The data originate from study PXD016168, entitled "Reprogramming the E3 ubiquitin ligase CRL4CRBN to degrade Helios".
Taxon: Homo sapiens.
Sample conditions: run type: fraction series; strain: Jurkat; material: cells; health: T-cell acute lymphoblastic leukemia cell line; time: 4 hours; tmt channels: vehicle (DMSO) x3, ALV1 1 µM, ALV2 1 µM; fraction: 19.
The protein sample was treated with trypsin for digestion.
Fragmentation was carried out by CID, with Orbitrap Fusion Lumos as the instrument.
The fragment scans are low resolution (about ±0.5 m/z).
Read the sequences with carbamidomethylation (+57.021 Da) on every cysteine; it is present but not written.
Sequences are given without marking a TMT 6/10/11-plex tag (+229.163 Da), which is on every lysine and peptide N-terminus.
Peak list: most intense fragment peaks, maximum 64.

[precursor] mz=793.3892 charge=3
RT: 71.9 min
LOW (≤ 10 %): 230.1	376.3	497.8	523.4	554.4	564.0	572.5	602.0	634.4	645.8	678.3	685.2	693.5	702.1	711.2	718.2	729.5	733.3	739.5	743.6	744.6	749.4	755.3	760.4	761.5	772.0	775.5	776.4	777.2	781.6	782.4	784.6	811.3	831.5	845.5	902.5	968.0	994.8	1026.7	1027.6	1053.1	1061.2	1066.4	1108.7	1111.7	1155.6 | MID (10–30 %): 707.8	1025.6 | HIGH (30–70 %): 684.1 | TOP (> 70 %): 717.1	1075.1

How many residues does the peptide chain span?
Residues: 16.

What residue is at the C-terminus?
Asparagine, N.

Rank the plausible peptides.
1) KYEDICPSTHNMDVPN, very strong

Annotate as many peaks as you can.
  230.1 y2+
  497.8 b4++
  634.4 b6++
  684.1 b13+++ or y12-H2O++
  717.1 b14+++
  777.2 b9++
  845.5 b10++
  902.5 b11++
  968.0 b12++
  1025.6 b13++
  1075.1 b14++

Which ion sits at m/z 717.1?
The signal at m/z 717.1 is annotated b14+++: the first 14 residues (KYEDICPSTHNMDV), charge 3+.

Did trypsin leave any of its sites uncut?
Yes; the enzyme missed 1, after K1.

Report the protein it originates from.
Eukaryotic translation initiation factor 5A-1 (EIF5A, P63241), residues 68 to 83; number of other genes with the same peptide: 2.

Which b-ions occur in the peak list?
b4, b6, b9, b10, b11, b12, b13 and b14.